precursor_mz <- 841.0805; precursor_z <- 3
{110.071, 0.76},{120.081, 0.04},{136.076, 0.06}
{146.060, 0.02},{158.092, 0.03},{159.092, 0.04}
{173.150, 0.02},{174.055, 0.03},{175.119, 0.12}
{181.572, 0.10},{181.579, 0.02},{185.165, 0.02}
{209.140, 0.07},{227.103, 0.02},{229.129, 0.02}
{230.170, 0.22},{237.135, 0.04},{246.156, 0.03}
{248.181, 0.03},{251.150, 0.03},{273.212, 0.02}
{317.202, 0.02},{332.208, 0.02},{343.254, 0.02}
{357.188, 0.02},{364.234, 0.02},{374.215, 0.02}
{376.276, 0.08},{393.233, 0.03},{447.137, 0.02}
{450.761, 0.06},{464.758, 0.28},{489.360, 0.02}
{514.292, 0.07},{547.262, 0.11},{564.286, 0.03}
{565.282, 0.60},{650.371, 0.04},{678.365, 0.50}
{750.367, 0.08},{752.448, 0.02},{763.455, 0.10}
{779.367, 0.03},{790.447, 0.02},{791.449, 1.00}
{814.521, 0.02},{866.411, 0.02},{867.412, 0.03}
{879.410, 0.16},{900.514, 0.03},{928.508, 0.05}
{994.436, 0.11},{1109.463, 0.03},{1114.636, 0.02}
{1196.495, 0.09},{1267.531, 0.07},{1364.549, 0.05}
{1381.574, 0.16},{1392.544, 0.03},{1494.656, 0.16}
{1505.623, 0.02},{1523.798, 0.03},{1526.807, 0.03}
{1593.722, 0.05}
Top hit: (tmt)-YGDILHVINASDDEWW(kyn)QAR 0.85
Chemical formula: C110[13C]4H166N29[15N]O35
Theoretical neutral mass: 2520.2236 Da
Error: -1.6 ppm
Explained intensity: 85%
Backbone bonds with an ion: 17 of 18
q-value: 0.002
Labelled peaks:
y1 175.119
y2 246.156
y3 374.215
y4 564.286
y5 750.367
y6 879.410
y7 994.436
y8 1109.463
y9 1196.495
y10 1267.531
y11 1381.574
y12 1494.656
y13 1593.722
b1 393.233
b3 565.282
b4 678.365
b5 791.449
b6 928.508
b6 2+ 464.758
b7 2+ 514.292
y1-NH3 158.092
y2-NH3 229.129
y3-NH3 357.188
y11-NH3 1364.549
a4 650.371
a5 763.455
a6 900.514
internal-HV-CO 209.140
internal-HV 237.135
internal-LH 251.150
internal-ILH 364.234
internal-SDDE 447.137
imm H 110.071
imm Y 136.076
imm W 159.092
tag ion 230.170

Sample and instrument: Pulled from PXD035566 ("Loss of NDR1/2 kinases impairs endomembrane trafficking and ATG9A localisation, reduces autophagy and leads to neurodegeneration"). The sample is from Mus musculus. The sample: strain: C57BL/6J background; material: hippocampus; time: postnatal day 20; extract: total proteome (phospho-enrichment flow-through), high-pH reversed-phase fraction; tmt mix: 5 control and 5 Ndr1/2 double knockout hippocampi; fraction: high-pH fraction 4. The peptides come from proteins digested with trypsin. Fragmentation by HCD; spectra measured on Orbitrap Eclipse.